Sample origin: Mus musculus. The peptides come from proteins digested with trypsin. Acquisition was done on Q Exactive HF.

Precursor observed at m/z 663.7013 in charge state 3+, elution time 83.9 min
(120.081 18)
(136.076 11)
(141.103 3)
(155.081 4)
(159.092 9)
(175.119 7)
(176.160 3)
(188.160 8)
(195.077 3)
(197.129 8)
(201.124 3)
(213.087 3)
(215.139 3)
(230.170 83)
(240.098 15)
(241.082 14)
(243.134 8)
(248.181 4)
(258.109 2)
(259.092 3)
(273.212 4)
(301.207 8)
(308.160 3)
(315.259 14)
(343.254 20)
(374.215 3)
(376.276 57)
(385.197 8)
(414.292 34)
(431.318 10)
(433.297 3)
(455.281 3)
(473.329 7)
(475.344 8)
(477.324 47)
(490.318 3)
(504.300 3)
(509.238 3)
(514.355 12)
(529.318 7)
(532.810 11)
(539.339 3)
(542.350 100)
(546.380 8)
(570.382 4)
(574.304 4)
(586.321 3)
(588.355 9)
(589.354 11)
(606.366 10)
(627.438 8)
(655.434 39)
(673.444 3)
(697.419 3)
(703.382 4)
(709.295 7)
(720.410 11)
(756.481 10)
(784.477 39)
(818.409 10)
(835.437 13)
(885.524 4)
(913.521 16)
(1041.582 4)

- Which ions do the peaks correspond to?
  376.276,y1 +K[+229.1629]
477.324,y2 +T
606.366,y3 +E
720.410,y4 +N
835.437,y5 +D
343.254,b1 +[+229.1629]-I
414.292,b2 +A
542.350,b3 +Q
655.434,b4 +L
784.477,b5 +E
913.521,b6 +E
1041.582,b7 +Q
588.355,y3-H2O
703.382,y4-NH3
818.409,y5-NH3
315.259,a1
514.355,a3
627.438,a4
756.481,a5
885.524,a6
215.139,internal-LE-CO
240.098,internal-EQ-H2O
241.082,internal-EE-H2O
243.134,internal-LE
258.109,internal-EQ
259.092,internal-EE
230.170,intact tag

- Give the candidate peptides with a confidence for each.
  #1 [+229.1629]-IAQLEEQLDNETK[+229.1629] (prob. 99%)